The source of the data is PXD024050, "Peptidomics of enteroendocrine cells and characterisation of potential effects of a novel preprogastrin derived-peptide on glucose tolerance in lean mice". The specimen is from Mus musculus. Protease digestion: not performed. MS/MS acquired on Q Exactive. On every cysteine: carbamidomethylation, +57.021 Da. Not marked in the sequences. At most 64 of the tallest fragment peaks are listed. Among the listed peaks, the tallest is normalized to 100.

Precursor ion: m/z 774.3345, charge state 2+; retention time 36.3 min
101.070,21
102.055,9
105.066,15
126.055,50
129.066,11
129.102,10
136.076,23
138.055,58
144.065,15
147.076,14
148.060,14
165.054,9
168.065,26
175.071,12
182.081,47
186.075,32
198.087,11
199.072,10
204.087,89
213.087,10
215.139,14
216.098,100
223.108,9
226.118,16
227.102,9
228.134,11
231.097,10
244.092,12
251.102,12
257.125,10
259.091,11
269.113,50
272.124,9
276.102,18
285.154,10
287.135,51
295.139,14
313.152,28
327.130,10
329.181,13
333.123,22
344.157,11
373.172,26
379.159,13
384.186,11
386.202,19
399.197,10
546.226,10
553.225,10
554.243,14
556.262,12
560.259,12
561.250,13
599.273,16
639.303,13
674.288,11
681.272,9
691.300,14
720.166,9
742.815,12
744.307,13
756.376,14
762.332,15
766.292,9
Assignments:
101.070	immonium Q
136.076	immonium Y
182.081	y1
198.087	b2-H2O
199.072	b2-NH3
216.098	b2
251.102	y2-H2O
269.113	y2
287.135	b3
295.139	PSQ-H2O internal
313.152	PSQ internal
344.157	SQQ internal
379.159	SQY internal
384.186	b4
553.225	y5-H2O
599.273	b6
691.300	PSQYSQ internal
Rank 1: SQAPSQYSQQSSSY (prob. 0.99)
Modifications: none
Precursor error: +0.6 ppm